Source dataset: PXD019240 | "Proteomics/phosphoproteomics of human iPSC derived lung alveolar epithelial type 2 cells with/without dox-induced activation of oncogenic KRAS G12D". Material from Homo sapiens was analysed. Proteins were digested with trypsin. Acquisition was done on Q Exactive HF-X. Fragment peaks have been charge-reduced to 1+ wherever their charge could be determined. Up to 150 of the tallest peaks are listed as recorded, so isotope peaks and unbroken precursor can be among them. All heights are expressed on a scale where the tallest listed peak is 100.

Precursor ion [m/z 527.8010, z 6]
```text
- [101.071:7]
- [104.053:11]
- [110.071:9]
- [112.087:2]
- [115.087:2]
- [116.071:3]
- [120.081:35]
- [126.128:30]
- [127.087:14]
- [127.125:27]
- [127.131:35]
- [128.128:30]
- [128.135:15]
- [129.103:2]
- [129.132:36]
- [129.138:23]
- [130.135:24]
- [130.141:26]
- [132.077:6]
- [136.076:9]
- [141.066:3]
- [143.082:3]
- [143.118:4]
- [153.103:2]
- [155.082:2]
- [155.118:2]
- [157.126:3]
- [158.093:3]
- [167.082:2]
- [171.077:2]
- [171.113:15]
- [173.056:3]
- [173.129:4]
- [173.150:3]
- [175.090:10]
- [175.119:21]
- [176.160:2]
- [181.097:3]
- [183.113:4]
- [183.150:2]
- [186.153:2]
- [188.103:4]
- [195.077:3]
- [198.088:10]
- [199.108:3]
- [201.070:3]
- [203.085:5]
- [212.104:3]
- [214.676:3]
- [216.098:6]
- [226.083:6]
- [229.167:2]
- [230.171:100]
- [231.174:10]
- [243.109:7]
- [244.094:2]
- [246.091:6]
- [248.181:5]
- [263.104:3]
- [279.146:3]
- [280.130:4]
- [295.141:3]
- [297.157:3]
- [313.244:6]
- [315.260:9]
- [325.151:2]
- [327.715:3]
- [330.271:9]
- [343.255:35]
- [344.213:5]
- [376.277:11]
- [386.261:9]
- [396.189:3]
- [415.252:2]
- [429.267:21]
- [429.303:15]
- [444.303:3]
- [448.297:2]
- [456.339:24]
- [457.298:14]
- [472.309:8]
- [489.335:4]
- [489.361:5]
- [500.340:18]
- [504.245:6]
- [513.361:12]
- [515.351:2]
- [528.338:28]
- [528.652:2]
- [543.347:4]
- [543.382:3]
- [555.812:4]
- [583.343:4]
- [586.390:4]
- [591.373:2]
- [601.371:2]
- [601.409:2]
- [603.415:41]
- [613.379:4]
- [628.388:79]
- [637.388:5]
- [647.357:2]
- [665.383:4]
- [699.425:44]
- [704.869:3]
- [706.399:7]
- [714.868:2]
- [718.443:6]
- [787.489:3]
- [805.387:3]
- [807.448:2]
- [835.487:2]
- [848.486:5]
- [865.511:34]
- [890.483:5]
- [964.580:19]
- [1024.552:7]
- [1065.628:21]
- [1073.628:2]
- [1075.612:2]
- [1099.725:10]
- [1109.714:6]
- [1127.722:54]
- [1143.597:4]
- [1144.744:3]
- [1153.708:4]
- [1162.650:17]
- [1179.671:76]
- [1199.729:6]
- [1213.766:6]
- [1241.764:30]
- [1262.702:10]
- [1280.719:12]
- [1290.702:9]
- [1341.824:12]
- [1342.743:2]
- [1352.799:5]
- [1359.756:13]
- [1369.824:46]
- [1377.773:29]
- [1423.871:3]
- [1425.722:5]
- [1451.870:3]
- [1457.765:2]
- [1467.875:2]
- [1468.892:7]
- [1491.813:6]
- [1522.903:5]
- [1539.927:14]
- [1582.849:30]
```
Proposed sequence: (tmt)-LIGDAAK(tmt)NQVAMNPTNTVFDAK(tmt)R
Probability: 0.99
PTMs: a TMT 6/10/11-plex tag on the N-terminus, a TMT 6/10/11-plex tag on K7 and a TMT 6/10/11-plex tag on K22; Formula: C130[13C]12H236N35[15N]3O40S; Monoisotopic mass: 3160.7635 Da; Precursor mass error: -0.4 ppm; Matched intensity: 77%; Bond coverage: 20 of 22; Protein's organism: Homo sapiens; Neutral mass: 3160.762 Da
Ion assignments: y1 (175.119), y3 (603.415), y4 (718.443), y5 (865.511), y6 (964.580), y7 (1065.628), y8 (1179.671), y9 (1280.719), y10 (1377.773), y11 (1491.813), b1 (343.255), b2 (456.339), b3 (513.361), b4 (628.388), b5 (699.425), b7 (1127.722), b8 (1241.764), b9 (1369.824), b10 (1468.892), b11 (1539.927), y1-NH3 (158.093), y2-NH3 (515.351), y3-NH3 (586.390), y5-NH3 (848.486), y8-NH3 (1162.650), y9-H2O (1262.702), y10-H2O (1359.756), b7-H2O (1109.714), b9-NH3 (1352.799), b10-NH3 (1451.870), b11-NH3 (1522.903), a1 (315.260), a7 (1099.725), a8 (1213.766), a9 (1341.824), internal AA-CO (115.087), internal AA (143.082), internal IG-CO (143.118), internal IG (171.113), internal GD (173.056), internal AM-CO (175.090), internal PT-H2O (181.097), internal TN-CO (188.103), internal TN-H2O (198.088), internal PT (199.108), internal AM (203.085), internal NP (212.104), internal TN (216.098), internal NQ (243.109), internal GDA (244.094), internal MN (246.091), internal FD (263.104), internal AK(tmt) (429.303), internal K(tmt)N (472.309), internal AAK(tmt) (500.340), internal AK(tmt)N (543.347), imm(Q) (101.071), imm(M) (104.053), imm(R-NH3) (112.087), imm(F) (120.081), cleaved tag (230.171), tag reporter (126.128), tag reporter (127.125), tag reporter (127.131), tag reporter (128.128), tag reporter (128.135), tag reporter (129.132), tag reporter (129.138), tag reporter (130.135), tag reporter (130.141), cleaved tag isotope (231.174)